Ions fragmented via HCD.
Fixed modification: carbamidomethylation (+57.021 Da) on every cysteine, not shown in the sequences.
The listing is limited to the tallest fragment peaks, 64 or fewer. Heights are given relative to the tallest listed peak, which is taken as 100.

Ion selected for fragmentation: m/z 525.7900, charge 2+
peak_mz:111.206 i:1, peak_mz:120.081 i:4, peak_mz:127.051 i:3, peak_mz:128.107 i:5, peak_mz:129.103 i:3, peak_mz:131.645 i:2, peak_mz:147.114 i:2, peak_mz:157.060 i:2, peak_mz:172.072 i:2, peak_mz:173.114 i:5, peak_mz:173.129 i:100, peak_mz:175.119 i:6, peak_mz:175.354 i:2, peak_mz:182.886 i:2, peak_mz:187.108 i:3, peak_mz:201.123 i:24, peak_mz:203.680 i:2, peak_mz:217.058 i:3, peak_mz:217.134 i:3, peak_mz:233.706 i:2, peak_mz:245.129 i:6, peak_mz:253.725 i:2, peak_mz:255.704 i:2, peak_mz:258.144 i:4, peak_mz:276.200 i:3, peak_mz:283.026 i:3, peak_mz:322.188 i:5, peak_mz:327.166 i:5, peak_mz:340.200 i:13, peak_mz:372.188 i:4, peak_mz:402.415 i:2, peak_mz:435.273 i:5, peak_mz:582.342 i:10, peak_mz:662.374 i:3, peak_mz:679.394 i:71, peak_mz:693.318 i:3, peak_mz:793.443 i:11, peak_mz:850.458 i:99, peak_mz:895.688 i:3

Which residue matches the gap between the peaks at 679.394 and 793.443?
Observed difference: 114.049. Matching residue: asparagine (N). Residue mass: 114.043.

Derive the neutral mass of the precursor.
1049.565 Da, i.e. (m/z − 1.00728) × 2.

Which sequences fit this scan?
SIGNPFIFR
Assignment confidence: firm

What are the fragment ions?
{"120.081": "F immonium", "172.072": "int GN", "173.129": "a2", "175.119": "y1", "201.123": "b2", "217.134": "int PF-CO", "245.129": "int PF", "258.144": "b3", "322.188": "y2", "340.200": "y5++", "372.188": "b4", "435.273": "y3", "582.342": "y4", "662.374": "y5-NH3", "679.394": "y5", "793.443": "y6", "850.458": "y7"}

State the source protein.
SET domain-containing protein 9 (SETD9, Q8NE22), residues 169 to 177.

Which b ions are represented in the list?
b2, b3 and b4.

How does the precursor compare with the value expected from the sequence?
With a calculated m/z of 525.7902, the error comes to -0.3 ppm.

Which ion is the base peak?
m/z: 173.129 | Ion: a2 | Description: the first 2 residues (SI), charge 1+, minus CO